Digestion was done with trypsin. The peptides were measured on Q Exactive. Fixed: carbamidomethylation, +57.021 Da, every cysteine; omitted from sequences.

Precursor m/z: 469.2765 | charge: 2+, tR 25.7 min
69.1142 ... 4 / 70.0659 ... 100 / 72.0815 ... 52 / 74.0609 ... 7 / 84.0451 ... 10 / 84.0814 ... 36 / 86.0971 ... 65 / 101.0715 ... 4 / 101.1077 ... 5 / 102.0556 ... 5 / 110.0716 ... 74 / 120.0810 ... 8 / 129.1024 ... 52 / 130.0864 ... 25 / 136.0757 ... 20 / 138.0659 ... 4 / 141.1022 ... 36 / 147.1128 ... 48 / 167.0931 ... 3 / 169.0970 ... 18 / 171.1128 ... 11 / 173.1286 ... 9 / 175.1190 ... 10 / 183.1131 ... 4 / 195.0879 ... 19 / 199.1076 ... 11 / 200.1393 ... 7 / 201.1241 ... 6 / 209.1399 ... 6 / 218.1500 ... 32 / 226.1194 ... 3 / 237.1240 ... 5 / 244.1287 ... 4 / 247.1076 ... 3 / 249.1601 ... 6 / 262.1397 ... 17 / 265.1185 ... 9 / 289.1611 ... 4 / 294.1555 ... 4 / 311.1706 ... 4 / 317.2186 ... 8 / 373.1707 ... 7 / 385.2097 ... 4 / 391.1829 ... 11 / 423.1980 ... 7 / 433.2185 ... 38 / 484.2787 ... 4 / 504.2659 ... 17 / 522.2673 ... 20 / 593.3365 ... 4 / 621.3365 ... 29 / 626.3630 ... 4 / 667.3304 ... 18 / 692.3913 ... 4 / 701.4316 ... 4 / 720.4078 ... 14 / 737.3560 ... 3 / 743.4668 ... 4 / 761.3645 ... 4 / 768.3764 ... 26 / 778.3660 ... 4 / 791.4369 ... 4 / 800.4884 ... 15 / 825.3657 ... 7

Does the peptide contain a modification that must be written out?
No reportable modification.

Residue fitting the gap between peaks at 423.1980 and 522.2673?
It works out to 99.0693, which fits valine (V) (residue mass 99.0684).

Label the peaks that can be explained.
y(1) at 147.1128, y(2) at 218.1500, y(3) at 317.2186, y(7) at 743.4668, y(8) at 800.4884, b(2) at 195.0879, b(3) at 294.1555, b(4) at 423.1980, b(5) at 522.2673, b(6) at 621.3365, b(6)^2+ at 311.1706, b(7) at 720.4078, b(8) at 791.4369, y(1)-H2O at 129.1024, y(1)-NH3 at 130.0864, y(2)-H2O at 200.1393, y(2)-NH3 at 201.1241, a(2) at 167.0931, a(6) at 593.3365, int(GVEV) at 385.2097, imm(V) at 72.0815, imm(E-H2O) at 84.0451, imm(K-NH3) at 84.0814, imm(K) at 101.1077, imm(E) at 102.0556, imm(H) at 110.0716

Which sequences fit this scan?
HGVEVVVAK
Assignment confidence: 0.99
Further peaks fit a co-eluting peptide: APTYIEDK (2+), giving b(2) at 169.0970, y(2) at 262.1397, y(3) at 391.1829, y(4) at 504.2659, y(5) at 667.3304, y(6) at 768.3764